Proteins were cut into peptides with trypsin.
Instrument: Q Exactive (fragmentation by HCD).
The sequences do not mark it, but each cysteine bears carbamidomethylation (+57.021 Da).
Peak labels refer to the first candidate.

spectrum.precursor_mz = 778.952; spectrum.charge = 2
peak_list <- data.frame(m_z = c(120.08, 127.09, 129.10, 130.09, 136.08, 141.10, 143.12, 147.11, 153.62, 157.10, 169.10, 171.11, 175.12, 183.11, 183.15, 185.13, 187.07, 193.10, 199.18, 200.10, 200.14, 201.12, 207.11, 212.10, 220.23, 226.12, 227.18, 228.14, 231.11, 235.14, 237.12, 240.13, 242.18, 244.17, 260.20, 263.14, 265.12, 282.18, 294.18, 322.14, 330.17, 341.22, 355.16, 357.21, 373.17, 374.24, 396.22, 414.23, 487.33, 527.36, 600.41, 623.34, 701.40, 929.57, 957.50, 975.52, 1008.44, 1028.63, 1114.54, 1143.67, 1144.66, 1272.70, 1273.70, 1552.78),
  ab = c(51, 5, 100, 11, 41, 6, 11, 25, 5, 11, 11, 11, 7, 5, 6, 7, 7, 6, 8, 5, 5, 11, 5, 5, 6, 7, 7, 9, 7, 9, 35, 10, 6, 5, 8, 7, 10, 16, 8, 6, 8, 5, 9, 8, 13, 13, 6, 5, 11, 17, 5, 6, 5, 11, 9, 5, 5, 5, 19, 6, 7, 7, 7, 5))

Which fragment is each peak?
129.10 a2, 130.09 y1-17, 147.11 y1, 157.10 b2, 260.20 y2, 330.17 int SEL, 341.22 int ILN, 355.16 int KED-18, 357.21 y3-17, 373.17 int KED, 374.24 y3, 396.22 b4-18, 414.23 b4, 487.33 y4, 600.41 y5, 929.57 y8, 957.50 b9, 1028.63 y9, 1143.67 y10, 1144.66 y10 isotope, 1272.70 y11, 1273.70 y11 isotope

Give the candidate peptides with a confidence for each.
- GVKEDVSELILNIK (prob. 99%)

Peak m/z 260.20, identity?
The identity of the m/z 260.20 peak is y2: the last 2 residues (IK), charge 1+.

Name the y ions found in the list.
y1, y2, y3, y4, y5, y8, y9, y10 and y11.

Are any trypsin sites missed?
Yes: after K3 (1 in all).